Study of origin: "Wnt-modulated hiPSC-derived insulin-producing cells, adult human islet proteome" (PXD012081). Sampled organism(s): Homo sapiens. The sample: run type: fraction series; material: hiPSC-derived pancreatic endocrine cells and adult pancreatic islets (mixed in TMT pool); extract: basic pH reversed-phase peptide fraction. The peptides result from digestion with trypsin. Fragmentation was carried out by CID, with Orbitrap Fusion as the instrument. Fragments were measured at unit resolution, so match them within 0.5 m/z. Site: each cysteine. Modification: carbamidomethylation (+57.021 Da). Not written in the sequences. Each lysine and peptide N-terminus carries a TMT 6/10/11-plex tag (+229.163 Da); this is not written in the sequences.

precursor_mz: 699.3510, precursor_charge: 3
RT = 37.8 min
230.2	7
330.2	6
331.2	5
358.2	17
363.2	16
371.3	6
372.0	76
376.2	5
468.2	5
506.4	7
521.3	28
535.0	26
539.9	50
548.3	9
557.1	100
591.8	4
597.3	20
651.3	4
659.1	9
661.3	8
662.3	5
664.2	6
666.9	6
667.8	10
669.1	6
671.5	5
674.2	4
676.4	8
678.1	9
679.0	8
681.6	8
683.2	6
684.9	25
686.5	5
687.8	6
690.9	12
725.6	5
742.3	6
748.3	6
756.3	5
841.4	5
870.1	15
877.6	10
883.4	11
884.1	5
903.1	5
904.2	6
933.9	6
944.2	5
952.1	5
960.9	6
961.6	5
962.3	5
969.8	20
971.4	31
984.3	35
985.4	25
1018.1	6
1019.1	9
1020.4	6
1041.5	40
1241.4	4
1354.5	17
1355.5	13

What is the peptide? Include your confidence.
TPEQALDTPGDCPPGRR
Estimated probability: 0.99

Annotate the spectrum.
372.0: y_6(2+) or y_10(3+) | 548.3: y_10-NH3(2+) or y_10-H2O(2+) | 557.1: b_3 or y_10(2+) | 591.8: b_9(2+) | 678.1: b_11(2+) | 742.3: y_6 | 756.3: b_5 | 883.4: y_16(2+) or b_15(2+) | 984.3: b_7 | 985.4: b_7 iso1 | 1354.5: b_11 | 1355.5: b_11 iso1

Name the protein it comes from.
Endosomal/lysosomal proton channel TMEM175 (TMEM175, Q9BSA9), residues 6 to 22.